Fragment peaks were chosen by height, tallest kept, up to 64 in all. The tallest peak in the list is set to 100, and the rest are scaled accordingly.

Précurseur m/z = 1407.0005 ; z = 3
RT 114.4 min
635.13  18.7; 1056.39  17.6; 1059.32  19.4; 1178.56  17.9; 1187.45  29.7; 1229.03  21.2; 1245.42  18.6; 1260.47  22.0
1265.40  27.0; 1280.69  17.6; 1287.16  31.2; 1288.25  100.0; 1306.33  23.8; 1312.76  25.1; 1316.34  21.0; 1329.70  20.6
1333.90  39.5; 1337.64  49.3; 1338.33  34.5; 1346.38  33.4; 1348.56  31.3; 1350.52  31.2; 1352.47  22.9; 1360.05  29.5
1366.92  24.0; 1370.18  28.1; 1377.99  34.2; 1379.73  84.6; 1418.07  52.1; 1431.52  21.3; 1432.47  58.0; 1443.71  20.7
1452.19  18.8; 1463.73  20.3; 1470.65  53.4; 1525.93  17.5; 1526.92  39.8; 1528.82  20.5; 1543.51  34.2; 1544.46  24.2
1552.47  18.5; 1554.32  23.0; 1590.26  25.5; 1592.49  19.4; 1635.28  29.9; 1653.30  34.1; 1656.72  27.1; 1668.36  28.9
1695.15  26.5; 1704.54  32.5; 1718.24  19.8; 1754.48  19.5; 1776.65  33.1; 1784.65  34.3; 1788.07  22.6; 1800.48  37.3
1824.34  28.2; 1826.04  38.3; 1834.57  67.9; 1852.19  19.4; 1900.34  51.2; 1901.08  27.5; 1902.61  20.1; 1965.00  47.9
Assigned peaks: y11 (1431.52) | b15 (1656.72) | b21²⁺ (1187.45) | b25²⁺ (1338.33) | b27²⁺ (1452.19) | b28²⁺ (1525.93) | b29²⁺ (1590.26) | b32²⁺ (1784.65) | b33²⁺ (1834.57) | b34²⁺ (1900.34)
Proposed peptides:
#1 M[Oxidation]LGQTPTKEELDAIIEEVDEDGSGTIDFEEFLVMM[Oxidation]VR	toss-up, 55%
#2 M[Oxidation]LGQTPTKEELDAIIEEVDEDGSGTIDFEEFLVM[Oxidation]MVR	long shot, 35%
Too few site-determining ions to place the modification firmly.
Precursor neutral mass: 4217.980 Da

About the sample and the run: Protein digestion was performed with trypsin. Fragmented by CID. Fragment masses are of low resolution, good to about 0.5 m/z.